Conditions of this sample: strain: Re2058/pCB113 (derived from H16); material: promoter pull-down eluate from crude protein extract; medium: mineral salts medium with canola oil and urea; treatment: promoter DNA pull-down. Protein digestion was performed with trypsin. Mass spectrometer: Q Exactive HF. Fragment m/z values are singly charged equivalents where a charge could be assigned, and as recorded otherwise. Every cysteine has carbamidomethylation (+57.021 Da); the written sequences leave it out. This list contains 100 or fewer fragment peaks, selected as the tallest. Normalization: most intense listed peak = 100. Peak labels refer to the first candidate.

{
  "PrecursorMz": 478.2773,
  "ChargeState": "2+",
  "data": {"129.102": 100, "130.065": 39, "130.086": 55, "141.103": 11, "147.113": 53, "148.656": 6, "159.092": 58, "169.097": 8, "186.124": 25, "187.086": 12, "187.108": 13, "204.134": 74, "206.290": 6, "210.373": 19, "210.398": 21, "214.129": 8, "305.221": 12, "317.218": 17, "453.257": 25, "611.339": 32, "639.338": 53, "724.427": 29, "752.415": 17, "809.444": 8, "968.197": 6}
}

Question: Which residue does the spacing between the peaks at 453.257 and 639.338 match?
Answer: The gap is 186.081, which matches tryptophan (W), residue mass 186.079.

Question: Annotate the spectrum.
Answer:
| m/z | ion |
|---|---|
| 147.113 | y(1) |
| 204.134 | y(2) |
| 317.218 | y(3) |
| 214.129 | b(2) |
| 453.257 | b(5) |
| 639.338 | b(6) |
| 752.415 | b(7) |
| 809.444 | b(8) |
| 129.102 | y(1)-H2O |
| 130.086 | y(1)-NH3 |
| 186.124 | y(2)-H2O |
| 187.108 | y(2)-NH3 |
| 611.339 | a(6) |
| 724.427 | a(7) |
| 141.103 | int AP-CO |
| 169.097 | int AP |
| 159.092 | Imm-W |

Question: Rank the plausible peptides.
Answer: GRAPAWLGK (confidence 0.90); alternatively GRAPAWIGK (confidence 0.10)

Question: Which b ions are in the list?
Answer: b2, b5, b6, b7 and b8.

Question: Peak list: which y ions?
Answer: y1, y2 and y3.

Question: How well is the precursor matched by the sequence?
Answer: Error +0.1 ppm vs. calculated m/z 478.2772.